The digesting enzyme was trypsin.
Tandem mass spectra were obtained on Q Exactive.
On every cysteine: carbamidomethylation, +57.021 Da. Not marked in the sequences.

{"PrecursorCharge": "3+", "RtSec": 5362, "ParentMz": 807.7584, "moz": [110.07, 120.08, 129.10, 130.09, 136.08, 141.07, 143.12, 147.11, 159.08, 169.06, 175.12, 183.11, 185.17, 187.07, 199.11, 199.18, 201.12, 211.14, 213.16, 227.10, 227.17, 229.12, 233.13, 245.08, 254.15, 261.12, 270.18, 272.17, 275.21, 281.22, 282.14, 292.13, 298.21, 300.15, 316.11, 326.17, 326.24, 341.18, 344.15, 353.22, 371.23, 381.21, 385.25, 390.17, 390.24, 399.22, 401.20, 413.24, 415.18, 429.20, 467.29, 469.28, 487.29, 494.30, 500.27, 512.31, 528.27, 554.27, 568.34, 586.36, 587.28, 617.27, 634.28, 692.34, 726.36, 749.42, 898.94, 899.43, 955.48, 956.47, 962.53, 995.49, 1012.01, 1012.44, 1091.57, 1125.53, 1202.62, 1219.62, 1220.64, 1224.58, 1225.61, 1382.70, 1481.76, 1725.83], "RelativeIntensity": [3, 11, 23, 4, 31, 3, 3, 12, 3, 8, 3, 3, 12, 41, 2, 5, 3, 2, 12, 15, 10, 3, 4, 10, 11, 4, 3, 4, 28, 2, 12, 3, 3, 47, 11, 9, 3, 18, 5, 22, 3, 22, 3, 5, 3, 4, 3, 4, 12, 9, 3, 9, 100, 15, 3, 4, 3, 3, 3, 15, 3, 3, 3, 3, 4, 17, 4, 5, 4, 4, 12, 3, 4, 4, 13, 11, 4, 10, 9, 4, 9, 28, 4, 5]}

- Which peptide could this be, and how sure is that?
  1) EGLVLLADEVYQENVYVPDKK, very high, 99%

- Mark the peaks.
  129.10 [y1-H2O]; 130.09 [y1-NH3]; 136.08 [imm(Y)]; 147.11 [y1]; 159.08 [a2]; 169.06 [b2-H2O]; 185.17 [internal-LV-CO]; 187.07 [b2]; 199.18 [internal-LL-CO]; 201.12 [internal-EV-CO]; 213.16 [internal-LV]; 227.17 [internal-LL]; 229.12 [internal-EV]; 245.08 [internal-DE]; 270.18 [internal-GLV]; 275.21 [y2]; 282.14 [b3-H2O]; 292.13 [internal-YQ]; 298.21 [internal-LLA]; 300.15 [b3]; 316.11 [internal-ADE]; 326.24 [internal-LVL]; 341.18 [internal-PDK]; 344.15 [internal-DEV]; 371.23 [a4]; 381.21 [b4-H2O]; 390.24 [y3]; 399.22 [b4]; 413.24 [internal-LLAD]; 415.18 [internal-ADEV]; 429.20 [internal-LADE]; 469.28 [y4-H2O]; 487.29 [y4]; 494.30 [b5-H2O]; 512.31 [b5]; 568.34 [y5-H2O]; 586.36 [y5]; 749.42 [y6]; 898.94 [y15++]; 955.48 [y16++]; 962.53 [y8]; 1012.01 [y17++]; 1091.57 [y9]; 1202.62 [b11]; 1219.62 [y10]; 1382.70 [y11]; 1481.76 [y12]; 1725.83 [y14]

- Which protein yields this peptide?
  alanine transaminase (A0A3Q7GY85), residues 277 to 297.

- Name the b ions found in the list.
  b2, b3, b4, b5 and b11.